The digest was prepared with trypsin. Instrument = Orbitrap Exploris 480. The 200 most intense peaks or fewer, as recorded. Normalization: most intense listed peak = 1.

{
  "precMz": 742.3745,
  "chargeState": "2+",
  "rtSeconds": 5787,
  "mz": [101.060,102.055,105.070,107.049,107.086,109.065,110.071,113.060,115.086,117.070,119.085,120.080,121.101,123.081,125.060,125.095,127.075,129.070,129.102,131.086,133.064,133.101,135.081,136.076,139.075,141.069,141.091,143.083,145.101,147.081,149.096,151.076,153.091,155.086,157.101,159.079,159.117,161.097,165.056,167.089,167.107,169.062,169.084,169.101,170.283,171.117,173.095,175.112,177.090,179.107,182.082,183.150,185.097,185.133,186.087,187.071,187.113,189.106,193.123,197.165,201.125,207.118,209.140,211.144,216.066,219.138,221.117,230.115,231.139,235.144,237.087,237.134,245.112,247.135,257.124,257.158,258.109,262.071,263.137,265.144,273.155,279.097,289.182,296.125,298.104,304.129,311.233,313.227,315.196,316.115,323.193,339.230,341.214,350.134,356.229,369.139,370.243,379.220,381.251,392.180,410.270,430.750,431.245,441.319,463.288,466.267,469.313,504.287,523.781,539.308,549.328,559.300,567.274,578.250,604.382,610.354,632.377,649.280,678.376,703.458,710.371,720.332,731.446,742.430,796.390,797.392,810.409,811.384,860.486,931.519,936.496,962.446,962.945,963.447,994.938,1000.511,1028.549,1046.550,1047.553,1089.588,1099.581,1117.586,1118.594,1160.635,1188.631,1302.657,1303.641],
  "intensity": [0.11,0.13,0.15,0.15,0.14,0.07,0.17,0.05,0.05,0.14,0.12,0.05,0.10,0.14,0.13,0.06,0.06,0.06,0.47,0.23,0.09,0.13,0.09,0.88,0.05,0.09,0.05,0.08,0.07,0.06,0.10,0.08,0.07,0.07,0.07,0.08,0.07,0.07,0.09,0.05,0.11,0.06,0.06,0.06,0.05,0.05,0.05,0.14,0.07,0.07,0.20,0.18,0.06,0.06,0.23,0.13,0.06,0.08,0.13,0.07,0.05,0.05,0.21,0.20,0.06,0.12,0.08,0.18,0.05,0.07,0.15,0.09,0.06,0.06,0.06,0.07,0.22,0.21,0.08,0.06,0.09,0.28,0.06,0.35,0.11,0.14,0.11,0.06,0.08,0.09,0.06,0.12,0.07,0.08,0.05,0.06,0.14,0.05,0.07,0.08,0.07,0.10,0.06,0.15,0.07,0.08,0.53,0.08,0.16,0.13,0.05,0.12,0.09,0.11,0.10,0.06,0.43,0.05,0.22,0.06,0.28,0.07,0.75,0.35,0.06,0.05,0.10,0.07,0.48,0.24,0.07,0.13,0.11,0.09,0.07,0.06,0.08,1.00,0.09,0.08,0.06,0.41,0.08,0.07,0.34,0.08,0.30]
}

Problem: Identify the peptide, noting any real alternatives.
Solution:
#1 KGALVYVEADAANY (near certain, 99%)

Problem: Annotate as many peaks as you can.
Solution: Imm-E at 102.06; int(AA-CO) at 115.09; Imm-Y at 136.08; int(AA) at 143.08; y(1) at 182.08; int(AN) at 186.09; int(AD) at 187.07; int(VY-CO) at 235.14; int(AAN) at 257.12; b(3) at 257.16; int(ADA) at 258.11; int(VY) at 263.14; y(2)-NH3 at 279.10; y(2) at 296.13; int(EAD-H2O) at 298.10; int(EAD) at 316.12; y(3)-NH3 at 350.13; b(4) at 370.24; int(YVE) at 392.18; b(8)++ at 430.75; a(5) at 441.32; b(9)++ at 466.27; b(5) at 469.31; b(10)++ at 523.78; b(11)++ at 559.30; a(6) at 604.38; b(6) at 632.38; b(7) at 731.45; b(8) at 860.49; b(9) at 931.52; b(10)-H2O at 1028.55; b(10) at 1046.55; b(10) isotope at 1047.55; a(11) at 1089.59; b(11)-H2O at 1099.58; b(11) at 1117.59; b(11) isotope at 1118.59; a(12) at 1160.64; b(12) at 1188.63; b(13) at 1302.66

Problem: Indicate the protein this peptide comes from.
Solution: Single-stranded DNA-binding protein RIM1, mitochondrial (RIM1, P32445), residues 80 to 93.

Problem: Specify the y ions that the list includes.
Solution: y1 and y2.

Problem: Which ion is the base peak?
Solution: Peak m/z 1046.550 -> b(10): the first 10 residues (KGALVYVEAD), charge 1+.